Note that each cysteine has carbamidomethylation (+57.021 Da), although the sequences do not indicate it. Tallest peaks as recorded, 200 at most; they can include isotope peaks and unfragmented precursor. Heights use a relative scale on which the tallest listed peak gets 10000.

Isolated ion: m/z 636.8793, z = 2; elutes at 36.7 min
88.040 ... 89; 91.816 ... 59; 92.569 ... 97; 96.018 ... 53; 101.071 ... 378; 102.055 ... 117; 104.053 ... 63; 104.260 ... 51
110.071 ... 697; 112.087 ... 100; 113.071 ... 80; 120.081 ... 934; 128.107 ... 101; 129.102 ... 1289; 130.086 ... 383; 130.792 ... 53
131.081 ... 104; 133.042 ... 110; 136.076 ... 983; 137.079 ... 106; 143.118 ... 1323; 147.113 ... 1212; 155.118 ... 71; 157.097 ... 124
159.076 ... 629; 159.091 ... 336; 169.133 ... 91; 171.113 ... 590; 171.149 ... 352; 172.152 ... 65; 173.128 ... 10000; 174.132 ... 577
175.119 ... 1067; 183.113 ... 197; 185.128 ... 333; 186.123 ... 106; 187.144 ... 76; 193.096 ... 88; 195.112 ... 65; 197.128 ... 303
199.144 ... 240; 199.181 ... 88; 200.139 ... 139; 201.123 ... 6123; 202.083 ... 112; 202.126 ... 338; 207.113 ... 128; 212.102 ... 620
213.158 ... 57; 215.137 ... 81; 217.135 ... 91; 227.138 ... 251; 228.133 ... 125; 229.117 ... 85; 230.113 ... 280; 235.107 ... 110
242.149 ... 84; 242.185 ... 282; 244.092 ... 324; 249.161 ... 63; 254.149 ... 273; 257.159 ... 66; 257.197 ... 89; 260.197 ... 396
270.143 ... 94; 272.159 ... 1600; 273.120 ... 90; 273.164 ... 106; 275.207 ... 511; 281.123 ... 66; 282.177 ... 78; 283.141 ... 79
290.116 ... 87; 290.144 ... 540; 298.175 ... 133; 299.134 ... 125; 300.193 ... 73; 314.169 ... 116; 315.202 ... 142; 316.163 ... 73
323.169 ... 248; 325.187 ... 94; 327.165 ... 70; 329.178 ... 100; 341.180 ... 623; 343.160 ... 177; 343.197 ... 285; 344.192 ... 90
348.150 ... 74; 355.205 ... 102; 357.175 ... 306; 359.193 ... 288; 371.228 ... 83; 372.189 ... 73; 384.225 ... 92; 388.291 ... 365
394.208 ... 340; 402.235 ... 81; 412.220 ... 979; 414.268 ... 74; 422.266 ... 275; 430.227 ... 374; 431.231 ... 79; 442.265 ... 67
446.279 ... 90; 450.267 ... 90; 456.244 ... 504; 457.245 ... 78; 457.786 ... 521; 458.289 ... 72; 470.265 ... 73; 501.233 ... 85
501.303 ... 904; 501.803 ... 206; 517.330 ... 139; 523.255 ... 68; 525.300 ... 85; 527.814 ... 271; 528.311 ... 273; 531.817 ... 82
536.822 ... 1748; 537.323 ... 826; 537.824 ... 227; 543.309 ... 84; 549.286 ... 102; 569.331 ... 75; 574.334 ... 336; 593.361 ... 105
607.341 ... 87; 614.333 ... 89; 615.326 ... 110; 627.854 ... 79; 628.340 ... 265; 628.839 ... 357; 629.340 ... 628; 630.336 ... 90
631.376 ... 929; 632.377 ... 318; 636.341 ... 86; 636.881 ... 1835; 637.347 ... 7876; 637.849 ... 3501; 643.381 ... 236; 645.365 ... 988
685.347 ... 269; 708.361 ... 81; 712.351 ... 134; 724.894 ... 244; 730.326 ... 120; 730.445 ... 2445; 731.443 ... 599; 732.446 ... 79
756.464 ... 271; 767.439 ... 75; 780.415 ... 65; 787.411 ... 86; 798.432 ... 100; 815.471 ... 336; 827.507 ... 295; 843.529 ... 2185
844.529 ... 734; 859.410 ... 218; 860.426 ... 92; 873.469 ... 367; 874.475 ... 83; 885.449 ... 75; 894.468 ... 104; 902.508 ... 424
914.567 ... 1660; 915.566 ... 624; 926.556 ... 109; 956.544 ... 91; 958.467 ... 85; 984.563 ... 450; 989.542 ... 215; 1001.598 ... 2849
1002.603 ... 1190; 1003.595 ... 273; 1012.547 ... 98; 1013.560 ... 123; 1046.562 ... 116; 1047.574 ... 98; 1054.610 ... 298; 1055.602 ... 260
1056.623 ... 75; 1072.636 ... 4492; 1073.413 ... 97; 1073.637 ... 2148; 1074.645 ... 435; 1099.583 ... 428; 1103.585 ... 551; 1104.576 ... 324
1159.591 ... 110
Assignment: SIASAIVNELKK (99%)
Modifications: none | Chemical formula: C56H101N15O18 | Intensity explained: 62% | Organism: Homo sapiens | Residues the ladder does not order: none
What each peak is:
102.055 → E immonium
129.102 → y1-H2O
130.086 → y1-NH3
131.081 → internal AS-CO
147.113 → y1
159.076 → internal AS
173.128 → a2
174.132 → a2 iso1
183.113 → b2-H2O
185.128 → internal IA
201.123 → b2
202.126 → b2 iso1
212.102 → internal ASA-H2O
213.158 → internal IV
230.113 → internal ASA
242.185 → internal LK
244.092 → internal NE
254.149 → b3-H2O
257.197 → y2-H2O
272.159 → b3
273.164 → b3 iso1
275.207 → y2
341.180 → b4-H2O
343.160 → internal VNE
343.197 → internal IASA
357.175 → internal NEL
359.193 → b4
371.228 → internal ELK
388.291 → y3
402.235 → a5
412.220 → b5-H2O
422.266 → y7++
430.227 → b5
431.231 → b5 iso1
456.244 → internal IVNE
457.245 → internal IVNE iso1
457.786 → y8++
458.289 → y8++ iso1
501.303 → y9++
501.803 → y9++ iso1
517.330 → y4
525.300 → b6-H2O
527.814 → y10-H2O++
528.311 → y10-NH3++
536.822 → y10++
537.323 → y10++ iso1
537.824 → y10++ iso2
543.309 → b6
593.361 → y11++
631.376 → y5
632.377 → y5 iso1
636.881 → precursor++
730.445 → y6
731.443 → y6 iso1
732.446 → y6 iso2
843.529 → y7
844.529 → y7 iso1
914.567 → y8
915.566 → y8 iso1
984.563 → y9-NH3
1001.598 → y9
1002.603 → y9 iso1
1072.636 → y10
1073.637 → y10 iso1
1074.645 → y10 iso2

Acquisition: Sampled organism(s): Homo sapiens. Recorded for this sample: run type: fraction series; strain: Hep3B; material: cells; health: hepatocellular carcinoma; method: Q Exactive, data-dependent LC-MS/MS; fraction: fraction 14. These are HCD spectra.